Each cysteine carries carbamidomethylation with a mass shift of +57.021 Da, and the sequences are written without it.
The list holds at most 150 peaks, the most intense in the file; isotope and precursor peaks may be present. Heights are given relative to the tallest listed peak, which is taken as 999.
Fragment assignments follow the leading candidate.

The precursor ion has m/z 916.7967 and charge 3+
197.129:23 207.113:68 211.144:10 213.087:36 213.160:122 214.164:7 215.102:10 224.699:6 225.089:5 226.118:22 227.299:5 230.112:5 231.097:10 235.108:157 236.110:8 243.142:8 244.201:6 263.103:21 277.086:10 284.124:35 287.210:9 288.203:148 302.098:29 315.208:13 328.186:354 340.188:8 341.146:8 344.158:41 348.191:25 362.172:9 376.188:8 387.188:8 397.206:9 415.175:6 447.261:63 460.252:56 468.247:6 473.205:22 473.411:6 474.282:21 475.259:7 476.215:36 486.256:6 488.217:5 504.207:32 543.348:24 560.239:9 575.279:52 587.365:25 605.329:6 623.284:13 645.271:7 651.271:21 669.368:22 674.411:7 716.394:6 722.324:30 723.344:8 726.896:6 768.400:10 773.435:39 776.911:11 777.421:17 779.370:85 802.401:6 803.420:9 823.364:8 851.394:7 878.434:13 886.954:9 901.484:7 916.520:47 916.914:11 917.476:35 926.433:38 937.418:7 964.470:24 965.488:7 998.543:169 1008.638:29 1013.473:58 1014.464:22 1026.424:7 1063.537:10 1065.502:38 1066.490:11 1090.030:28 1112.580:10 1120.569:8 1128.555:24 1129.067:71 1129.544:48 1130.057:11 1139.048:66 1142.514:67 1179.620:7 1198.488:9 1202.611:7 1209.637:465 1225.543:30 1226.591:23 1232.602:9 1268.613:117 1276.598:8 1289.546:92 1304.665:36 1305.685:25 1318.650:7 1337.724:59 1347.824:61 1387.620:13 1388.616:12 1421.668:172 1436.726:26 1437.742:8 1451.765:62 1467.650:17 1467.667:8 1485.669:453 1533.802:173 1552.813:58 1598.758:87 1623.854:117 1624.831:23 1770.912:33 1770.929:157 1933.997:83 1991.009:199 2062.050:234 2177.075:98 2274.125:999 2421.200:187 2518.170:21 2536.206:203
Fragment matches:
288.20 → y2 +LR
474.28 → y3 +W
587.37 → y4 +I
773.44 → y6 +GE
901.48 → y7 +Q
998.54 → y8 +P
1112.58 → y9 +N
1209.64 → y10 +P
1337.72 → y11 +K
669.37 → y11^2
1451.77 → y12 +N
1552.81 → y13 +T
776.91 → y13^2
1623.85 → y14 +A
1770.93 → y15 +F
1934.00 → y16 +Y
1991.01 → y17 +G
2062.05 → y18 +A
2177.08 → y19 +D
2274.13 → y20 +P
2421.20 → y21 +F
2536.21 → y22 +D
1268.61 → y22^2
213.16 → b2 +LV
328.19 → b3 +D
475.26 → b4 +F
768.40 → y13-NH3^2
803.42 → y14-H2O^2
1128.56 → y20-H2O^2
1129.54 → b21-NH3^2
447.26 → a4
213.09 → internal PD
215.10 → internal VD
226.12 → internal PQ
235.11 → internal DF-CO
263.10 → internal DF
284.12 → internal PDA
341.15 → internal PDAG
362.17 → internal VDF
504.21 → internal PDAGY
214.16 → b2 M+1
236.11 → internal DF-CO M+1
Peptide call: LVDFPDAGYFATNKPNPQGEIWLR
Confidence in the match: 0.99
Chemical formula: C128H186N32O36; Precursor mass error: -0.9 ppm; Matched intensity: 62%; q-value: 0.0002; Precursor neutral mass: 2747.368 Da; Order not fixed by the main ion series: L1-V2, G19-E20, L23-R24

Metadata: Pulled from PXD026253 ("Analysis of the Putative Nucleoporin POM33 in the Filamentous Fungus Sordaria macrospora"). The sample derives from Sordaria macrospora. Recorded for this sample: material: mycelium; medium: biomalt maize medium (BMM), liquid; time: 3 days growth; extract: anti-TagRFP-T pulldown, in-gel tryptic digest. The proteins underwent trypsin digestion. The data come from Q Exactive HF. Fragments with a clear isotope pattern were recalculated as singly charged ions.